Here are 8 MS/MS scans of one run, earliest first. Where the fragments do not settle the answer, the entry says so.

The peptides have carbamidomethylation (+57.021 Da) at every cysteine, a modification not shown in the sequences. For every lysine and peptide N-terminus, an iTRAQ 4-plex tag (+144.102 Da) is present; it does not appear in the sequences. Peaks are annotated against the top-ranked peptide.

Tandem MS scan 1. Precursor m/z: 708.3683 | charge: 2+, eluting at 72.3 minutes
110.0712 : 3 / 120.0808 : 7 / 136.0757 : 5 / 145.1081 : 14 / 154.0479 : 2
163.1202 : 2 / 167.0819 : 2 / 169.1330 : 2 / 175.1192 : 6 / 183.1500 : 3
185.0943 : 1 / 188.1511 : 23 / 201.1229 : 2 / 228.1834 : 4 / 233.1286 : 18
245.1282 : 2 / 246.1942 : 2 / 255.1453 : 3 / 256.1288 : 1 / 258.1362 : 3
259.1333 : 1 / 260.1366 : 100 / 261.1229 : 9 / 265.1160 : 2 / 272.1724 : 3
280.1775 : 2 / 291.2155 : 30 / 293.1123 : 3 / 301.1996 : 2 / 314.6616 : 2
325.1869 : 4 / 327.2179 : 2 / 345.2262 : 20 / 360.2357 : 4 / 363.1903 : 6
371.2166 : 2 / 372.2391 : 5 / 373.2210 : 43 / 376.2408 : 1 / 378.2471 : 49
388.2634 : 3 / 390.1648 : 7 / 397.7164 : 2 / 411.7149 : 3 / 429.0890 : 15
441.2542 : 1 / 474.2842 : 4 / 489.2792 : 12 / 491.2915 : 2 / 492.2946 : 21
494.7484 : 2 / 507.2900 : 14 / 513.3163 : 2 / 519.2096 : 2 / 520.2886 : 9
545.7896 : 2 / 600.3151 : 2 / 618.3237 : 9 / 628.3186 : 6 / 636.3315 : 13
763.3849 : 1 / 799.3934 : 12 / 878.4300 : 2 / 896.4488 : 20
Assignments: 120.0808 is imm(F); 136.0757 is imm(Y); 145.1081 is cleaved tag; 233.1286 is int. PY-CO; 245.1282 is int. FP; 260.1366 is b1; 261.1229 is int. PY; 265.1160 is int. YE-CO; 291.2155 is y1; 293.1123 is int. YE; 345.2262 is a2; 360.2357 is y2-H2O; 373.2210 is b2; 378.2471 is y2; 390.1648 is int. PYE; 489.2792 is y3-H2O; 492.2946 is a3; 507.2900 is y3; 519.2096 is int. PYEE; 520.2886 is b3; 618.3237 is y4-H2O; 636.3315 is y4; 799.3934 is y5; 878.4300 is y6-H2O; 896.4488 is y6
Best candidate: DLFPYEESK
Confidence: 98%
Runners-up: n/a
PTMs: only the fixed ones
Chemical formula: C60[13C]6H98N12[15N]2O20
Matched intensity: 76%
Cleavages seen: 8 of 8
Protein: Hepatoma-derived growth factor (HDGF, P51858)
Stretches of unproven order: none

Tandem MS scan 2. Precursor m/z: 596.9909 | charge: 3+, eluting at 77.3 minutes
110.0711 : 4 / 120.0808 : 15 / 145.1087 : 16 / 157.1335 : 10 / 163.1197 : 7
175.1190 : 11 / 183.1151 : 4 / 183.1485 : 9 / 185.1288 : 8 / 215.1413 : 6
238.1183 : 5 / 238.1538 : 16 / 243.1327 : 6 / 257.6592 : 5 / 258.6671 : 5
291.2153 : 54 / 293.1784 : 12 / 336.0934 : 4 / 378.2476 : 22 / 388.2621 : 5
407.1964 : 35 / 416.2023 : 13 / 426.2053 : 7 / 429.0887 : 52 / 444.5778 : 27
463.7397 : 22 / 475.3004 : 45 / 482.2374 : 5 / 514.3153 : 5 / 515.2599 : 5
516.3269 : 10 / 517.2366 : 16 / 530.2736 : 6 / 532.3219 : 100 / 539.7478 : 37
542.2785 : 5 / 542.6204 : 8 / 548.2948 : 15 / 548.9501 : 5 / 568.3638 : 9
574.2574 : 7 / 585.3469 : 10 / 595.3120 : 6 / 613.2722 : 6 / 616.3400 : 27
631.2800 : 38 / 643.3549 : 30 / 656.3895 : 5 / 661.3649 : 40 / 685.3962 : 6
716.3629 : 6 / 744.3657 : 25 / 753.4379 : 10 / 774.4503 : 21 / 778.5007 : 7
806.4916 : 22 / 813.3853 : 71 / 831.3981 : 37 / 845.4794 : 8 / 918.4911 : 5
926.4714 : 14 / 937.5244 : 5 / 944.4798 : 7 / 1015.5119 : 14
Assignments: 145.1087 is cleaved tag; 157.1335 is int. LA-CO; 185.1288 is int. LA; 215.1413 is int. IE-CO; 238.1538 is y3++; 243.1327 is int. IE; 257.6592 is y4-H2O++; 291.2153 is y1; 378.2476 is y2; 475.3004 is y3; 514.3153 is y4-H2O; 517.2366 is b4; 532.3219 is y4; 574.2574 is b5; 613.2722 is b6-H2O; 631.2800 is b6; 643.3549 is y5-H2O; 661.3649 is y5; 716.3629 is a7; 744.3657 is b7; 774.4503 is y6; 813.3853 is b8-H2O; 831.3981 is b8; 845.4794 is y7; 926.4714 is b9-H2O; 944.4798 is b9; 1015.5119 is b10
Best candidate: DAGEGGLSLAIEGPSK
Confidence: 99%
Runners-up: n/a
PTMs: only the fixed ones
Chemical formula: C71[13C]6H129N19[15N]2O27
Matched intensity: 59%
Cleavages seen: 12 of 15
Protein: Filamin-A (FLNA, P21333)
Stretches of unproven order: D1-E4

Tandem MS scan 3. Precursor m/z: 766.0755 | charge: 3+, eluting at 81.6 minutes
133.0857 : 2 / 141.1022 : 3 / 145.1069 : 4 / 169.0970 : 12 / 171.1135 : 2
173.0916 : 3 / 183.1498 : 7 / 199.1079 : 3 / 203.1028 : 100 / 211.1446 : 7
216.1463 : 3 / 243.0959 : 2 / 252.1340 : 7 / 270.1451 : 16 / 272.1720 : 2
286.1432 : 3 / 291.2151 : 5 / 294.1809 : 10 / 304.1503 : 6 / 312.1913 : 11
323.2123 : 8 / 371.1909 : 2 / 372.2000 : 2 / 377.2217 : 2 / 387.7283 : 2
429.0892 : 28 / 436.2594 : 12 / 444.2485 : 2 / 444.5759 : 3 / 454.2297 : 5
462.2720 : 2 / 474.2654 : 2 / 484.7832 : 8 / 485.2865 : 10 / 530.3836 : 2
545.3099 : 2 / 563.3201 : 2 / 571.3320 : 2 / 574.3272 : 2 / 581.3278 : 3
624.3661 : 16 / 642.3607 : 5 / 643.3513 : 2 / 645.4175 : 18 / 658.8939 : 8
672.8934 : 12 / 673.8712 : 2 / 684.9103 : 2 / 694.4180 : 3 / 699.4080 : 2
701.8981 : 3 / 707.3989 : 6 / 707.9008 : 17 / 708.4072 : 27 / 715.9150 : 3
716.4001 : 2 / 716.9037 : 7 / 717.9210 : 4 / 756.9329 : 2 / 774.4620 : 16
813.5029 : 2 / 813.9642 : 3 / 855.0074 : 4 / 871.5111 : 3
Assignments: -
Best candidate: not identified

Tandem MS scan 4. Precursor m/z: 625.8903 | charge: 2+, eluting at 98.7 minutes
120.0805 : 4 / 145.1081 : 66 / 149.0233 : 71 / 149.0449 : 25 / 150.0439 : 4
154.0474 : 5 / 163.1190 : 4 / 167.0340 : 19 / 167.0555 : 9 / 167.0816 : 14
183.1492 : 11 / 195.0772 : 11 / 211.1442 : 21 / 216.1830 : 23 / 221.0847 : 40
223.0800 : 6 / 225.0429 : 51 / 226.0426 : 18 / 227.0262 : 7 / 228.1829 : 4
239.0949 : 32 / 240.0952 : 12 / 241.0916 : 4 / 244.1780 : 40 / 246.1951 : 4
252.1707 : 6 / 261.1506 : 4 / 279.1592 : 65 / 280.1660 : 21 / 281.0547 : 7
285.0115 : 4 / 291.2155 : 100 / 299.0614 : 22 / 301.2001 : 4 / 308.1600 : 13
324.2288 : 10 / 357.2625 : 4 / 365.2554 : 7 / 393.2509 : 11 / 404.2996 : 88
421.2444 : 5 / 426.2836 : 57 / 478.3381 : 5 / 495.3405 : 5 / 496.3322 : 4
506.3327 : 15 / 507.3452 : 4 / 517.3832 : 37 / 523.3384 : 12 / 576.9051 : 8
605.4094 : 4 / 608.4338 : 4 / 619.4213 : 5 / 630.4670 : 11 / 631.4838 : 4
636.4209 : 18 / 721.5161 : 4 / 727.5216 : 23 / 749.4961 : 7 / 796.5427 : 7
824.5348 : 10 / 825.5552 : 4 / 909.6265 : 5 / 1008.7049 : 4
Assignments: 145.1081 is cleaved tag; 216.1830 is a1; 244.1780 is b1; 291.2155 is y1; 324.2288 is int. PLI; 357.2625 is b2; 404.2996 is y2; 426.2836 is b3-H3PO4; 517.3832 is y3; 523.3384 is b4-H3PO4; 576.9051 is parent-H3PO4++; 630.4670 is y4; 636.4209 is b5-H3PO4; 727.5216 is y5; 796.5427 is y6-H3PO4; 909.6265 is y7-H3PO4
Best candidate: VLS(ph)PLIIK
Confidence: 98%
Runners-up: n/a
PTMs: phosphorylation on S3
Chemical formula: C51[13C]6H104N11[15N]2O15P
Matched intensity: 45%
Cleavages seen: 7 of 7
Protein: E3 ubiquitin-protein ligase RNF169 (RNF169, Q8NCN4)
Stretches of unproven order: none

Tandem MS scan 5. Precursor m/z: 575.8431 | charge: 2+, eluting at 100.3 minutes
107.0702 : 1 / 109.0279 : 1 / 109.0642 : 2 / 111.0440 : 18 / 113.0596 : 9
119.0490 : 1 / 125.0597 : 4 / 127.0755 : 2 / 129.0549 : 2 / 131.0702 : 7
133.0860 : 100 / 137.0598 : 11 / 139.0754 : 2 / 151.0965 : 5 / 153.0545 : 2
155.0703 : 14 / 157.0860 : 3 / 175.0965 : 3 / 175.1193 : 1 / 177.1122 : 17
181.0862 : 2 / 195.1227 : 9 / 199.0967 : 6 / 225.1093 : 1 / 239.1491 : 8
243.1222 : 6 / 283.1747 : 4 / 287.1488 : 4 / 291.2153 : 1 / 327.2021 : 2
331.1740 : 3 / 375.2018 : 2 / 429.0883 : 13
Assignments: -
Best candidate: no peptide assigned

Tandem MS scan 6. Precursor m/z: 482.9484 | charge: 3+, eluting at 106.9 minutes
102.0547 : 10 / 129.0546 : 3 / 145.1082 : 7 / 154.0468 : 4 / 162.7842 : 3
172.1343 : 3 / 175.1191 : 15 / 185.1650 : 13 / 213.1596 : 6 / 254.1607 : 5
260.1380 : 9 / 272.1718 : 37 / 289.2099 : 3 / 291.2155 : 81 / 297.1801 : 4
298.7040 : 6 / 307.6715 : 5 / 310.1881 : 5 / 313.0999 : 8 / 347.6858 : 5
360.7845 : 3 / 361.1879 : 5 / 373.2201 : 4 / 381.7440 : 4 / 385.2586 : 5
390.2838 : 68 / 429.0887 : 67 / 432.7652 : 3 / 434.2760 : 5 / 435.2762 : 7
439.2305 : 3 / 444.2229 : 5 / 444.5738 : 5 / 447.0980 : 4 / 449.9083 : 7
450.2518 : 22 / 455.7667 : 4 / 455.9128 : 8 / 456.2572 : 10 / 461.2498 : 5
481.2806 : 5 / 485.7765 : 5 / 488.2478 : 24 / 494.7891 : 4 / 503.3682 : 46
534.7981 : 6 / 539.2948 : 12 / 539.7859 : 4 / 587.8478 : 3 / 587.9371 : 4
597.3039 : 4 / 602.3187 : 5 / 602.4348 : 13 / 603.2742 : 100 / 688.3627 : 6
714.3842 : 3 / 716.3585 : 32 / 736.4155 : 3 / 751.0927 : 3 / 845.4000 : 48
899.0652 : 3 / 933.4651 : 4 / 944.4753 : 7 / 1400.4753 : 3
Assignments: 102.0547 is imm(E); 145.1082 is cleaved tag; 185.1650 is int. VL-CO; 213.1596 is int. VL; 260.1380 is b1; 291.2155 is y1; 373.2201 is b2; 390.2838 is y2; 488.2478 is b3; 503.3682 is y3; 602.4348 is y4; 603.2742 is b4; 688.3627 is a5; 716.3585 is b5; 845.4000 is b6; 944.4753 is b7
Best candidate: DLDDLEVLVK
Confidence: 99%
Runners-up: n/a
PTMs: only the fixed ones
Chemical formula: C59[13C]6H111N13[15N]2O21
Matched intensity: 58%
Cleavages seen: 9 of 9
Protein: Pre-mRNA-processing factor 40 homolog B (PRPF40B, Q6NWY9)
Stretches of unproven order: none

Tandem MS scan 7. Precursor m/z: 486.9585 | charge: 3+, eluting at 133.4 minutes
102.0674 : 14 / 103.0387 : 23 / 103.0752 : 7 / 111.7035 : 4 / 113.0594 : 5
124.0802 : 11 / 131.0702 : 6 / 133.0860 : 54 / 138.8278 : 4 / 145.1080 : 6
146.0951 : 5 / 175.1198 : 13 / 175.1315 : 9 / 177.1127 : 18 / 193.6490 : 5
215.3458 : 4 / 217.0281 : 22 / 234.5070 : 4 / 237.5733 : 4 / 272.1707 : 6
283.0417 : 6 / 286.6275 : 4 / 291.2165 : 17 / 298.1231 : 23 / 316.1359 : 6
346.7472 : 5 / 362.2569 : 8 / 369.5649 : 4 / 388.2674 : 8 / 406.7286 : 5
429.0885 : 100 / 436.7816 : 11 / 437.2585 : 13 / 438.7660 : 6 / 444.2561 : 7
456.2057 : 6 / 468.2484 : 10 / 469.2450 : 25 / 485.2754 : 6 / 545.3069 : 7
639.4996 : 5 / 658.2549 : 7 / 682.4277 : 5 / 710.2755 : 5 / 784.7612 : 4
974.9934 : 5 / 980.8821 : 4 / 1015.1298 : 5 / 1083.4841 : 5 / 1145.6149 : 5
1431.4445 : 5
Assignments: -
Best candidate: unidentified

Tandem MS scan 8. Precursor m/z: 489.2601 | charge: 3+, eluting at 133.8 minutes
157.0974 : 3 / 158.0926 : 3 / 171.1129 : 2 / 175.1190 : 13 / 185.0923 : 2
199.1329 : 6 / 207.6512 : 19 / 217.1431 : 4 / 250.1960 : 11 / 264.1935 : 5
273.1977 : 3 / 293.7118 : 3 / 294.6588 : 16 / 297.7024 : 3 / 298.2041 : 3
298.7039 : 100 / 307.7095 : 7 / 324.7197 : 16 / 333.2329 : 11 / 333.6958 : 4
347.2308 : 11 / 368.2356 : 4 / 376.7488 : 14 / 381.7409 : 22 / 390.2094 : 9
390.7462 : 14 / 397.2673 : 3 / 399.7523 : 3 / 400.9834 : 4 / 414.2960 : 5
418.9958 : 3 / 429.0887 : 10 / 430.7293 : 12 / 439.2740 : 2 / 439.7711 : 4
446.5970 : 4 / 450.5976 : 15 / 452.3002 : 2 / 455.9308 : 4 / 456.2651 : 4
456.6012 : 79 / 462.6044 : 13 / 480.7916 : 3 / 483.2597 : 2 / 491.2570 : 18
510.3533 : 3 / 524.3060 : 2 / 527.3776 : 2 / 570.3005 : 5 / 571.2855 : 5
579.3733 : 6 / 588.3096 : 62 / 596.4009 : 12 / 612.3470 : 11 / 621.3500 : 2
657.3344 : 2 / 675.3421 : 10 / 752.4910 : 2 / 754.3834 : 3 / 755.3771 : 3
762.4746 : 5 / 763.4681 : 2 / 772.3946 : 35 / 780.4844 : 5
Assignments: -
Best candidate: none found

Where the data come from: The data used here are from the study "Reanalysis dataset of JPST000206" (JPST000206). The sample material stems from Homo sapiens. Quantitative phosphoproteomics comparing a metastatic clone of the colorectal cancer cell line HCT116 with its non-metastatic parent clone. Sample details: strain: HCT116; material: cells; extract: IMAC phosphopeptide enrichment; itraq mix: metastatic clone (116, 117) and non-metastatic parent clone (114, 115). Proteolytic enzyme: trypsin. Run on LTQ Orbitrap Velos.